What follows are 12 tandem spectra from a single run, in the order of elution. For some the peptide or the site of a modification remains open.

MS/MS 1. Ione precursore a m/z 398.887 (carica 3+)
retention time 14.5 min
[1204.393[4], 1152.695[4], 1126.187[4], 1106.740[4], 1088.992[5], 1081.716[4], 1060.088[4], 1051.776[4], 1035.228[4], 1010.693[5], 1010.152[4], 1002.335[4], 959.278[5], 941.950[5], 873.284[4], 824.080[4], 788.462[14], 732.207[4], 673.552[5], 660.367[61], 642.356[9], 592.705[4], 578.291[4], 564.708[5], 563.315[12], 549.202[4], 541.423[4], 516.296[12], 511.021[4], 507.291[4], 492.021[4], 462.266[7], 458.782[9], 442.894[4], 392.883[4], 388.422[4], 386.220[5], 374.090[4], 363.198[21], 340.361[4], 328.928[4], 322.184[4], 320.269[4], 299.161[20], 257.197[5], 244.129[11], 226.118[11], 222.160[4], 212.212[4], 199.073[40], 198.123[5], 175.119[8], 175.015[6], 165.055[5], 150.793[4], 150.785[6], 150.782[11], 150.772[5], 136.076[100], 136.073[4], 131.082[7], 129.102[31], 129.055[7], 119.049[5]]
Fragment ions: none
Candidates, best first: unidentified

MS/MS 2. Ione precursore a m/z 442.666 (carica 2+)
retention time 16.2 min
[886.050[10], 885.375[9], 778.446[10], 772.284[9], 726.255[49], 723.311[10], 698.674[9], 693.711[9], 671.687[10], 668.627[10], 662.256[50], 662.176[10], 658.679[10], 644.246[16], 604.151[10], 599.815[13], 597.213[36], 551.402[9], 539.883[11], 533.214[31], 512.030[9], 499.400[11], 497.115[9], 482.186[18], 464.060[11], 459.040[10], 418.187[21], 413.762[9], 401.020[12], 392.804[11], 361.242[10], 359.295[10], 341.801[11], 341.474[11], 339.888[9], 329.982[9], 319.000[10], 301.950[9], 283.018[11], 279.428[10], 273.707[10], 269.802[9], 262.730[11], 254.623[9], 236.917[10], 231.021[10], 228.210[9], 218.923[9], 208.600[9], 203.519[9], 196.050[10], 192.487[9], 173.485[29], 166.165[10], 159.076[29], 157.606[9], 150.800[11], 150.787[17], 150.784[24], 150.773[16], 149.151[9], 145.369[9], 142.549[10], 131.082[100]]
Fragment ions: none
Candidates, best first: unidentified

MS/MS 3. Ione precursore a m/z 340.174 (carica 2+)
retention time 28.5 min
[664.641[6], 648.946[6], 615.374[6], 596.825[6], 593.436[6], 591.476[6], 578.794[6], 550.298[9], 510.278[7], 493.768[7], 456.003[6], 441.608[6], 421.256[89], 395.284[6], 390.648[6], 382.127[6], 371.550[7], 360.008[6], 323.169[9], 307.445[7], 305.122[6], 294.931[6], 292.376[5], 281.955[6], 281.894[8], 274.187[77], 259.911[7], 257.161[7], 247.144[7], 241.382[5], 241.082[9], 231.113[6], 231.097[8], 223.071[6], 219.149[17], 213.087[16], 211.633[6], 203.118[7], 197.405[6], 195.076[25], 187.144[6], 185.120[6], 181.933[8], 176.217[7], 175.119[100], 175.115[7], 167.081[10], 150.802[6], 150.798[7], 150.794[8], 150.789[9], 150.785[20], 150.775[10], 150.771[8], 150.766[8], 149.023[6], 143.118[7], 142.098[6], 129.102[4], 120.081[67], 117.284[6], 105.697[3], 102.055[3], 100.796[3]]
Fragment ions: none
Candidates, best first: none found

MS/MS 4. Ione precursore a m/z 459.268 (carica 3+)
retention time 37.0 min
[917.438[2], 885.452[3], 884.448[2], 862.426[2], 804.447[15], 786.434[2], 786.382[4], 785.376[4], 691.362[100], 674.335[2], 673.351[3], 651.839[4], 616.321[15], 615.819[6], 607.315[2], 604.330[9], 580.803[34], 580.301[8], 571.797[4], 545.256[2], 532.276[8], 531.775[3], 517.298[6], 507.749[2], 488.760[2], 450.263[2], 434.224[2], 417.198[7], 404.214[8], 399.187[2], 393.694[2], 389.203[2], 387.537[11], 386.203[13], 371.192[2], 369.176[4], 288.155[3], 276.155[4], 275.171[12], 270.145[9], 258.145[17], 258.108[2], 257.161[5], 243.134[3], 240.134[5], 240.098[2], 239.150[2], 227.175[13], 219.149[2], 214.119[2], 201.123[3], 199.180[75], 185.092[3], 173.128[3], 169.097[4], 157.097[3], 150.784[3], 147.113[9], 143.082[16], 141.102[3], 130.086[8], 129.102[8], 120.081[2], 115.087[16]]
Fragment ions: none
Candidates, best first: unassigned

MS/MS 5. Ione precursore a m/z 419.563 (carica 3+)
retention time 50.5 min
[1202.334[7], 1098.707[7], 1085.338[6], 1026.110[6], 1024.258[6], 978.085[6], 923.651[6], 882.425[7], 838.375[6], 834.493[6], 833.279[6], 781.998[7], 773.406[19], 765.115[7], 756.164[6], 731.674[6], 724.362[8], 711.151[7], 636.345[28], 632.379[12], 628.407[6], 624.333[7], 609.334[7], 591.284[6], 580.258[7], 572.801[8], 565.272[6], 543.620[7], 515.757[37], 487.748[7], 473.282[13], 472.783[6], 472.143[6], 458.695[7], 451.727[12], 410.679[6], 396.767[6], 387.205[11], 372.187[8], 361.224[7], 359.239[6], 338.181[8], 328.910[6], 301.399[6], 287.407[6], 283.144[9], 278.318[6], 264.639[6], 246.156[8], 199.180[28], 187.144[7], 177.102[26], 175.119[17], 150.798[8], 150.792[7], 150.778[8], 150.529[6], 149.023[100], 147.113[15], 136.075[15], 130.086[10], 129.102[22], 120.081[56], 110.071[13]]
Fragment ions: none
Candidates, best first: not identified

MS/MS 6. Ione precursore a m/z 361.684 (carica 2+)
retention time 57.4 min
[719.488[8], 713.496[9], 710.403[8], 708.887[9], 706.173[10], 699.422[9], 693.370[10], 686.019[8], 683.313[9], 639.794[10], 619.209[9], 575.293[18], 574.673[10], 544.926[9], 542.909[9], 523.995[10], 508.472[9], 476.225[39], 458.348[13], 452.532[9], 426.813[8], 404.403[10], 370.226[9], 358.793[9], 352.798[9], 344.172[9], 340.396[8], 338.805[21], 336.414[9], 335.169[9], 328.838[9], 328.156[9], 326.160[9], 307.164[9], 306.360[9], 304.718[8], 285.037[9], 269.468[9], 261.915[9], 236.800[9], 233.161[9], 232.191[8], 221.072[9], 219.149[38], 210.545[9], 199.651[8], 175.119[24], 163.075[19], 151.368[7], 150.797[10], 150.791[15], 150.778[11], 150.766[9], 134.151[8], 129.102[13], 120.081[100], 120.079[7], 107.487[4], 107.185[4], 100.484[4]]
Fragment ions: none
Candidates, best first: no reliable match

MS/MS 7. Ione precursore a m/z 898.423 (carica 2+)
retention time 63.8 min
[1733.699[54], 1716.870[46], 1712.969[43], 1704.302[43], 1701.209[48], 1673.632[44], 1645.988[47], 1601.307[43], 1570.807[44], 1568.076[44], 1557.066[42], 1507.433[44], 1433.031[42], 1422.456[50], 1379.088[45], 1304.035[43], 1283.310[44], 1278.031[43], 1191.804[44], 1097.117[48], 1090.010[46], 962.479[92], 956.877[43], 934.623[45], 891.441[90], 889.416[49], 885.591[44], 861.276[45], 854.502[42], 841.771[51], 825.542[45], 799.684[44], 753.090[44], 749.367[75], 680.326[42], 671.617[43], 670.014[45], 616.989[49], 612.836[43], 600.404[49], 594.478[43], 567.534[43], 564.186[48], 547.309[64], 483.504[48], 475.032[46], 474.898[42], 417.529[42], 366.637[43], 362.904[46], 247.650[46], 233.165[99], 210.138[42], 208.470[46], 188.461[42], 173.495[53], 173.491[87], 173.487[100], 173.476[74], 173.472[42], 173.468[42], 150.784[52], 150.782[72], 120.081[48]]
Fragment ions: none
Candidates, best first: no peptide assigned

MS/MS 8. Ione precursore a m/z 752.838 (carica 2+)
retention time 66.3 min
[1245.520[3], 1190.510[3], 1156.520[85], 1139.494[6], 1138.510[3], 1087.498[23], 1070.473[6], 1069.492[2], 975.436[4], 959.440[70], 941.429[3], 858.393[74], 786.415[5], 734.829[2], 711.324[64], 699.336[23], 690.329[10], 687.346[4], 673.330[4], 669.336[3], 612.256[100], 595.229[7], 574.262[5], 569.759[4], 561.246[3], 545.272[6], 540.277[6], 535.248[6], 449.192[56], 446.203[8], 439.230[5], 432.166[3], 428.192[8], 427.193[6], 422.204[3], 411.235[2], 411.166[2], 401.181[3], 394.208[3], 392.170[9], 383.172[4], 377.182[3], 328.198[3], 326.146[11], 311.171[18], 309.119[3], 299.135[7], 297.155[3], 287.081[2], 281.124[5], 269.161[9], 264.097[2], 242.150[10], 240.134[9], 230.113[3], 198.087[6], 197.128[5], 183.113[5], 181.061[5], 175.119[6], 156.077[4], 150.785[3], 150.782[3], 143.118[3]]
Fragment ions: none
Candidates, best first: unknown

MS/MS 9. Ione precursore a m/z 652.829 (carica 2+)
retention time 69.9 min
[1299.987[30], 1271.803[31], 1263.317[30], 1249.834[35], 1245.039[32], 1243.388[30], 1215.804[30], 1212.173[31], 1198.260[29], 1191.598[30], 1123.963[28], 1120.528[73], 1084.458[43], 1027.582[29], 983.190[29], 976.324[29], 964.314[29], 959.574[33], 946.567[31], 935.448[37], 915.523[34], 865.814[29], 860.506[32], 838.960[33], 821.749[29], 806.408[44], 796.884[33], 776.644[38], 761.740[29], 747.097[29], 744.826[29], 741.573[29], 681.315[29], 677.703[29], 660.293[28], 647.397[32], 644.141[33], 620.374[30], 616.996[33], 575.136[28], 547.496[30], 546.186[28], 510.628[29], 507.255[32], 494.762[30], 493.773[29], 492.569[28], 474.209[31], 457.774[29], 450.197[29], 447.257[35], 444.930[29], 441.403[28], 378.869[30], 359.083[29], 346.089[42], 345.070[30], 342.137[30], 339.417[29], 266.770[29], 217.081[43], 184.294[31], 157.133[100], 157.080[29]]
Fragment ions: none
Candidates, best first: no peptide assigned

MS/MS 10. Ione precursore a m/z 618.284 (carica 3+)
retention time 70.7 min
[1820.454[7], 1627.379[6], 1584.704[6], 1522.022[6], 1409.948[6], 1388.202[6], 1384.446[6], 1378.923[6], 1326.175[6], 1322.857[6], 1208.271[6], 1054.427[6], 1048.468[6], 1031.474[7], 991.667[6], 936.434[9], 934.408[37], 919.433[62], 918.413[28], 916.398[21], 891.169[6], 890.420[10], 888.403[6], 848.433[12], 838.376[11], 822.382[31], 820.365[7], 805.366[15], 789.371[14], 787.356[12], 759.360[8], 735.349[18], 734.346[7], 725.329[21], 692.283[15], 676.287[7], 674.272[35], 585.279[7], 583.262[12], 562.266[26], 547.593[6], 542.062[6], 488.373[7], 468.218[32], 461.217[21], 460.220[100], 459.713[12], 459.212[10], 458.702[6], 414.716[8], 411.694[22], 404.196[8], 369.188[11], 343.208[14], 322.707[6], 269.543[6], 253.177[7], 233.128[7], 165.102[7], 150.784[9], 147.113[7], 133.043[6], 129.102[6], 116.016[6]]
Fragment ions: none
Candidates, best first: not identified

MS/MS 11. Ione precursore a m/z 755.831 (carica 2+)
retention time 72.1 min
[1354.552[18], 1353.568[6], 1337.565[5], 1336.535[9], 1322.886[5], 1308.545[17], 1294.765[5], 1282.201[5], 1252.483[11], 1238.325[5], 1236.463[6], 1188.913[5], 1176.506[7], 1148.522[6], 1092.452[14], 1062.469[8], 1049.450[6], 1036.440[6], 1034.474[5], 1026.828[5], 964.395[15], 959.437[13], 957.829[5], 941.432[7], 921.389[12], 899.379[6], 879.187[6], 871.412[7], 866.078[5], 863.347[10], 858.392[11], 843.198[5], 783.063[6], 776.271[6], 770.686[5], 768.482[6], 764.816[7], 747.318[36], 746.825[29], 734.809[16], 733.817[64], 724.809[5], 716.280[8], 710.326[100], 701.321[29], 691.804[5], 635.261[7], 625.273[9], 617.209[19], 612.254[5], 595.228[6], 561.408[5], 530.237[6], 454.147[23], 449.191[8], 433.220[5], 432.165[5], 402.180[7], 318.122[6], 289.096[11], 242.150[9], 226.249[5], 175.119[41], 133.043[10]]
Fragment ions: none
Candidates, best first: no reliable match

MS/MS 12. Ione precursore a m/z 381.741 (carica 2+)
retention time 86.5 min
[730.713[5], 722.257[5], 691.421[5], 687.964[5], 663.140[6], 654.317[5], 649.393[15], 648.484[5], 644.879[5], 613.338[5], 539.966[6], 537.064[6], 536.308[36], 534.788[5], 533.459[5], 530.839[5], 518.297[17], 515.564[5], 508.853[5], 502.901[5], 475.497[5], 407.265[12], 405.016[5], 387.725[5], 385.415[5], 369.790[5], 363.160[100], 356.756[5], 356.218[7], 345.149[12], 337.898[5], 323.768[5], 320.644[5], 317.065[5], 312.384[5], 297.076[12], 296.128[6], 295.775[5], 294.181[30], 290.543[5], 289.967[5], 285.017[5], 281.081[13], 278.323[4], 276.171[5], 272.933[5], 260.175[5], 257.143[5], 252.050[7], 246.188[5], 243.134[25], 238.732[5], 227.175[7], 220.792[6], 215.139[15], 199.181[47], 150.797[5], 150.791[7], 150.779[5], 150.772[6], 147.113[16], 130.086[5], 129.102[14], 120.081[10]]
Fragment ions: none
Candidates, best first: unknown

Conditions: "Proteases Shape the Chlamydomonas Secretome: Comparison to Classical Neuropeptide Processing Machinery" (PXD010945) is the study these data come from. Sample source (organism): Chlamydomonas reinhardtii. Sample conditions: material: soluble secretome of mating gametes; extract: SDS-PAGE gel slice, tryptic digest. Cleaved with trypsin. The instrument was Orbitrap Fusion.